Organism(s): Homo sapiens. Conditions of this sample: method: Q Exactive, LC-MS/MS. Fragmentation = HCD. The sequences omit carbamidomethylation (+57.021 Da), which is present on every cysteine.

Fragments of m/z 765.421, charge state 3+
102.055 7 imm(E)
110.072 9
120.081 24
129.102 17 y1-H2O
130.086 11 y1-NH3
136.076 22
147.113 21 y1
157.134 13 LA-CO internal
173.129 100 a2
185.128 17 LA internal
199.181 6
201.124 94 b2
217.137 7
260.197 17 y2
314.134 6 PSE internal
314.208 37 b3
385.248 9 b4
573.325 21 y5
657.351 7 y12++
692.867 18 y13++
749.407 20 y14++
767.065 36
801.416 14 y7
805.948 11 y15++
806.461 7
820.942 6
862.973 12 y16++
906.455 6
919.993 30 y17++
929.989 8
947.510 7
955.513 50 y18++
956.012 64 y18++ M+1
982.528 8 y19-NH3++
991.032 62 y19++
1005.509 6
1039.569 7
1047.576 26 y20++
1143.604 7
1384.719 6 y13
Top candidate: SLLAANNLLAGLRGEPMPSELK - 99%
PTMs: none | Bonds covered: 13 of 21 | Protein: Glyoxylate reductase/hydroxypyruvate reductase (GRHPR, Q9UBQ7) | Residues: 306-327 | Residues the ladder does not order: S1-L2, G11-E15, P16-M17, P18-E20